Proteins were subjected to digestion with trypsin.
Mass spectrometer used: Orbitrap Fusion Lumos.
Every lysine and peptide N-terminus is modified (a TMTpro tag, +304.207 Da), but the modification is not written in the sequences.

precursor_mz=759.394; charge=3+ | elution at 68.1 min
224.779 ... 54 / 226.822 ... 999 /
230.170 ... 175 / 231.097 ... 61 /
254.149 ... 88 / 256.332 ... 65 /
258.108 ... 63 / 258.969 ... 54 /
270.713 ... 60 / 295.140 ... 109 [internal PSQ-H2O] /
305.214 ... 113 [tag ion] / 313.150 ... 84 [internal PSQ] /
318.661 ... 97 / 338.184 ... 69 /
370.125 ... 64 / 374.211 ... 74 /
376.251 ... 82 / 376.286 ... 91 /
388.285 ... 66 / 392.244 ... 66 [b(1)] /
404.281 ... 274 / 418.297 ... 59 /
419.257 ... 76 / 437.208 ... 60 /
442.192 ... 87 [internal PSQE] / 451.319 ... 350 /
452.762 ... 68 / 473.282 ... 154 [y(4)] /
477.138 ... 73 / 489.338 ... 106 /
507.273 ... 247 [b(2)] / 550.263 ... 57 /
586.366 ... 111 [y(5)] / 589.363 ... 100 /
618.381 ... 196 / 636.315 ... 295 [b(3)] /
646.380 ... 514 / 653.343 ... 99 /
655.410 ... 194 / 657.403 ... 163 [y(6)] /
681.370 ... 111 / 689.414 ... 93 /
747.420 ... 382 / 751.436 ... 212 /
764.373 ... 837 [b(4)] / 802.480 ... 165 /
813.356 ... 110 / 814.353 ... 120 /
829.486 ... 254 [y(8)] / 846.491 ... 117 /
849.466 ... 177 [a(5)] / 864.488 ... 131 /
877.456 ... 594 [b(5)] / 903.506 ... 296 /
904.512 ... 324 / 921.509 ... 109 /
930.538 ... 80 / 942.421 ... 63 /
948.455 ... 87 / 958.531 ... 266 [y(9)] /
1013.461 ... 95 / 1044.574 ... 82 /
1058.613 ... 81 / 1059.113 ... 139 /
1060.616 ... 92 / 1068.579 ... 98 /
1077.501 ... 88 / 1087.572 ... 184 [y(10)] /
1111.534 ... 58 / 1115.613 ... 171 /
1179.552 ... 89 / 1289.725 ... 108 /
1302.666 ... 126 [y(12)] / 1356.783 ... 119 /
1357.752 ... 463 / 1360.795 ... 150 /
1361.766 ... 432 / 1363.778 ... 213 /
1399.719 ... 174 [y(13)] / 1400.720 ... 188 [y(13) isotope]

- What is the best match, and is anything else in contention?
  SDEQLPSQEEATAILNAR (99%)

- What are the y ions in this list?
  y4, y5, y6, y8, y9, y10, y12 and y13.

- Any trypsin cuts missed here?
  None were missed.

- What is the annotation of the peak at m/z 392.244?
  The ion b(1) gives the peak at m/z 392.244; it corresponds to the first residue (S), charge 1+.